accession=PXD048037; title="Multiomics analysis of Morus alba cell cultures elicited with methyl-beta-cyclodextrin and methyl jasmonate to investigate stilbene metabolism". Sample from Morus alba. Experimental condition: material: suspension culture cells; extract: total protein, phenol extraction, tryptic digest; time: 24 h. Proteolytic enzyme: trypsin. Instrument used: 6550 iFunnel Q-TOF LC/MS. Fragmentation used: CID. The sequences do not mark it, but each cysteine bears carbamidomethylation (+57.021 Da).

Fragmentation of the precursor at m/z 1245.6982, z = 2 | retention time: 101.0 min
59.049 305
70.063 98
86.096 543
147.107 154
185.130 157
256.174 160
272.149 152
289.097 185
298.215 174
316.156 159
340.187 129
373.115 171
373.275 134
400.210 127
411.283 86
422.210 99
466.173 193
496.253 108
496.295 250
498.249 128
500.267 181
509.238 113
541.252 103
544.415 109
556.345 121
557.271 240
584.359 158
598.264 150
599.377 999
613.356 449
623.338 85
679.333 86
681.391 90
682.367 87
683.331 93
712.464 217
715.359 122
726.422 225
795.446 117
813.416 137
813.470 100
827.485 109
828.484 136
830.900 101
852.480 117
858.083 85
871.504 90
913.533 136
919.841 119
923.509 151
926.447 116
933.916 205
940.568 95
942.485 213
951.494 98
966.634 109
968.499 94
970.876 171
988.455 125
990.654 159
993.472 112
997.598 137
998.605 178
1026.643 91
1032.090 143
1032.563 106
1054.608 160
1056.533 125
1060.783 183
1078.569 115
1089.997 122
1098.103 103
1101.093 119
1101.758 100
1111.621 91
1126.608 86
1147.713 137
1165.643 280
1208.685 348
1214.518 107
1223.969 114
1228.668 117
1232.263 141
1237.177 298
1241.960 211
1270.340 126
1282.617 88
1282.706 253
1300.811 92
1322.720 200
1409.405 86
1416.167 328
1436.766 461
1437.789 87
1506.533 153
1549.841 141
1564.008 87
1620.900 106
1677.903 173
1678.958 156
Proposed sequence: IIAISDISGAINNPNGIDIPELLK (99%)
Theoretical neutral mass: 2489.3741 Da
Error: +3.1 ppm
Explained intensity: 36%
Backbone bonds with an ion: 15 of 23
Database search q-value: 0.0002
Source protein: Glutamate dehydrogenase (L484_017087, W9S9M7)
Measured neutral mass: 2489.382 Da
Order not fixed by the main ion series: I1-A3, I4-D6, I7-S8, P20-E21, L22-K24
Peak identities: 373.275 -> y3; 599.377 -> y5; 712.464 -> y6; 827.485 -> y7; 940.568 -> y8; 997.598 -> y9; 1111.621 -> y10; 1208.685 -> y11; 1322.720 -> y12; 1436.766 -> y13; 1549.841 -> y14; 1620.900 -> y15; 1677.903 -> y16; 298.215 -> b3; 613.356 -> b6; 813.470 -> b8; 1054.608 -> b11; 1282.706 -> b13; 795.446 -> b8-H2O; 852.480 -> b9-H2O; 923.509 -> b10-H2O; 1237.177 -> parent-NH3++; 340.187 -> IPE internal; 70.063 -> imm P; 86.096 -> imm L/I